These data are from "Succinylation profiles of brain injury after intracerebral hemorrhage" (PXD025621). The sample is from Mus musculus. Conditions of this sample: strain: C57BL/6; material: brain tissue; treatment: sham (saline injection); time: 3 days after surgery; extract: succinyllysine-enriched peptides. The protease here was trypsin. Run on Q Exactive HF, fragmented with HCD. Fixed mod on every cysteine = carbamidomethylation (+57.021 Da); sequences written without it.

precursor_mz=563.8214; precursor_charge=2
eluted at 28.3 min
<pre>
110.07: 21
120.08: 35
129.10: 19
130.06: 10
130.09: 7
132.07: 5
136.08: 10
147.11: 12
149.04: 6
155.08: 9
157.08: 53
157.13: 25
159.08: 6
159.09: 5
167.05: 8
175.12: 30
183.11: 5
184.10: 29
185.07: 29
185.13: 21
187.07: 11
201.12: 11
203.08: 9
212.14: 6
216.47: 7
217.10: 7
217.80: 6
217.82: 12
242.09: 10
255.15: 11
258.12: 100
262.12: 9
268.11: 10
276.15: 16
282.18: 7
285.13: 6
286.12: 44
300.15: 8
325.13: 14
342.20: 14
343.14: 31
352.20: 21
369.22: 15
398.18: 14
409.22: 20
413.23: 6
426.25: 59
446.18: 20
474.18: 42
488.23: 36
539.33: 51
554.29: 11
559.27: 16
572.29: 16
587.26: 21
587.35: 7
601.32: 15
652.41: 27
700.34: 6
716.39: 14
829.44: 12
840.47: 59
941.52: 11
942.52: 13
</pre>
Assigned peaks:
426.25,b7(2+)
488.23,y4
157.13,a2
185.13,b2
129.10,y1-18
276.15,y2
601.32,y5
942.52,y7
147.11,y1
130.09,y1-17
First choice: LAIK[Succinyl]LPDEK
ID confidence: 99%
PTMs: succinylation on K4 | Chemical formula: C51H87N11O17 | Precursor error: +0.1 ppm | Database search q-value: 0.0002 | Species: Mus musculus | Neutral mass: 1125.628 Da